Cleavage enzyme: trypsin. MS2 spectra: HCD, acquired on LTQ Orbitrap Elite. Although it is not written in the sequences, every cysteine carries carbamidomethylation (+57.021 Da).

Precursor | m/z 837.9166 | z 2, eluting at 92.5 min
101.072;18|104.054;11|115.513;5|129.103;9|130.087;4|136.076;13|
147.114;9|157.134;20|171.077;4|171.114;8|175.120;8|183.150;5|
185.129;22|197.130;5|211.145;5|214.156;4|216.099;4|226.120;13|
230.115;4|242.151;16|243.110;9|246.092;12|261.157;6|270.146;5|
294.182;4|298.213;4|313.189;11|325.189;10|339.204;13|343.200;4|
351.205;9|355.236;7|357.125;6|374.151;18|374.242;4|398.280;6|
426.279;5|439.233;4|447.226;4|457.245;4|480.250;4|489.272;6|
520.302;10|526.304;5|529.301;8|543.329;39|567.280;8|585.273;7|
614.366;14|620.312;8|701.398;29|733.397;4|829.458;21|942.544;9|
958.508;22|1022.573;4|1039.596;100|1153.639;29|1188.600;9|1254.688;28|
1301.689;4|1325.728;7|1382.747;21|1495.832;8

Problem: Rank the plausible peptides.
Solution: MNQLTEPQIMDLNK
Reliability: 99%

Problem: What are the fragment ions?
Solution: y1 +K at 147.114 | y2 +N at 261.157 | y3 +L at 374.242 | y4 +D at 489.272 | y5 +M at 620.312 | y6 +I at 733.397 | y8 +PQ at 958.508 | y10 +TE at 1188.600 | y11 +L at 1301.689 | b2 +MN at 246.092 | b3 +Q at 374.151 | y1-H2O at 129.103 | y1-NH3 at 130.087 | b3-NH3 at 357.125 | immonium Q at 101.072 | immonium M at 104.054

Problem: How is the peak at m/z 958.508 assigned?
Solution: The peak at m/z 958.508 is the ion y8, which here means the last 8 residues (PQIMDLNK), charge 1+.